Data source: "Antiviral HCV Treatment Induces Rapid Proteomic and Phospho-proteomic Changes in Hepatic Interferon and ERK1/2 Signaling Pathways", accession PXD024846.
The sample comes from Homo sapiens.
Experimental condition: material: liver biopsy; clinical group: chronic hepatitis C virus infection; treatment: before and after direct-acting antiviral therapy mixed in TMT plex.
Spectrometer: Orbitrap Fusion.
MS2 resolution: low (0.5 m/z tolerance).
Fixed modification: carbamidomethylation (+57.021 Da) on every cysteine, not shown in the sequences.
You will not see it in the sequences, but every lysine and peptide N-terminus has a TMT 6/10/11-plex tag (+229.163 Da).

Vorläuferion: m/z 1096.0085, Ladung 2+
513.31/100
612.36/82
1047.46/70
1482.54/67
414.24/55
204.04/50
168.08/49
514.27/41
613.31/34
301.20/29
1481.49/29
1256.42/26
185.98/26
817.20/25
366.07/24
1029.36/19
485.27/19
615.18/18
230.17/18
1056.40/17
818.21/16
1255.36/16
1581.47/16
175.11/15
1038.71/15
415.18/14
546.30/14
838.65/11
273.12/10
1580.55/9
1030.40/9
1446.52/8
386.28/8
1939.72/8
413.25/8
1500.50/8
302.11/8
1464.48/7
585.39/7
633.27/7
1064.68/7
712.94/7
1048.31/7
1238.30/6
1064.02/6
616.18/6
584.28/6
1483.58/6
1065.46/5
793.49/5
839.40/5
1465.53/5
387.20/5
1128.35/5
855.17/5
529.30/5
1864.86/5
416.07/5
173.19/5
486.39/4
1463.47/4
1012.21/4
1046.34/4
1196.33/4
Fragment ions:
ion	m/z
y_1	175.11
y_4	546.30
y_5	633.27
y_10	1256.42
y_12	1482.54
b_1	301.20
b_2	414.24
b_3	513.31
b_4	612.36
b_6	838.65
b_8	1064.68
y_4-NH3	529.30
y_5-H2O	615.18
y_7-H3PO4	817.20
y_8-H2O	1012.21
y_9-H3PO4	1029.36
y_10-H2O	1238.30
y_11-H3PO4	1255.36
y_12-H2O	1464.48
y_13-H3PO4	1481.49
y_14-H3PO4	1580.55
a_1	273.12
a_2	386.28
a_3	485.27
a_4	584.28
precursor-H3PO4^2+	1047.46
b_3 isotope	514.27
b_4 isotope	613.31
y_7-H3PO4 isotope	818.21
y_12 isotope	1483.58
Rank 1: ALVVPEPEPDS[Phospho]DSNQER, 0.55 / ALVVPEPEPDSDS[Phospho]NQER, 0.40
These differ only in where the modification sits.
Protein: E3 ubiquitin-protein ligase BRE1A (RNF20, Q5VTR2); Residues: 126-142; Organism: Homo sapiens